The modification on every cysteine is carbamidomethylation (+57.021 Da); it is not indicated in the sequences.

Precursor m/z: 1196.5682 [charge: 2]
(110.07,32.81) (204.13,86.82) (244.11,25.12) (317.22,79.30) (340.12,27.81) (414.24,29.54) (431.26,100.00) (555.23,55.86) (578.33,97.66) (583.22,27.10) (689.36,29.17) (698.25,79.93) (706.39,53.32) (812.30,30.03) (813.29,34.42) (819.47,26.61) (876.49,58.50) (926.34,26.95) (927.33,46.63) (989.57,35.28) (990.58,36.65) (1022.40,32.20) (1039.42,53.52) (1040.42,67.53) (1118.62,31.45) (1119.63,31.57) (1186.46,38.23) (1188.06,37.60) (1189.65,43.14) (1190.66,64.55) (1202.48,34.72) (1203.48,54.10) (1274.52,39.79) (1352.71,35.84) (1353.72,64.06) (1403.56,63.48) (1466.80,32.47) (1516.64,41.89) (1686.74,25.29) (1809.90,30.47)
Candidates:
  GWDSHDNN(+0.98)LYAELGLQFNLGK: doubtful
  GWDSHDN(+0.98)NLYAELGLQFNLGK: doubtful
Positional isomers that this scan does not fully resolve.
Fragment matches for the first candidate:
110.07  immonium H
204.13  y2
244.11  b2
317.22  y3
340.12  internal DSH
414.24  y4-NH3
431.26  y4
555.23  a5
578.33  y5
583.22  b5
689.36  y6-NH3
698.25  b6
706.39  y6
812.30  b7
819.47  y7
876.49  y8
927.33  b8
989.57  y9
990.58  y9+i
1022.40  b9-H2O
1040.42  b9
1118.62  y10
1119.63  y10+i
1186.46  b10-NH3
1188.06  p-NH3^2
1189.65  y11
1203.48  b10
1274.52  b11
1352.71  y12
1403.56  b12
1516.64  b13
1686.74  b15
1809.90  y16

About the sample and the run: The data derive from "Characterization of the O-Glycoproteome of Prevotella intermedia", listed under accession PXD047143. Sample from Prevotella intermedia ATCC 25611 = DSM 20706. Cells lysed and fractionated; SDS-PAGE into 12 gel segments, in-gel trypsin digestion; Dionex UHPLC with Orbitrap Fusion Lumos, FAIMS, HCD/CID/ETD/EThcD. Sample conditions: strain: ATCC 25611. Digestion of the proteins employed trypsin. Instrument: Orbitrap Fusion Lumos.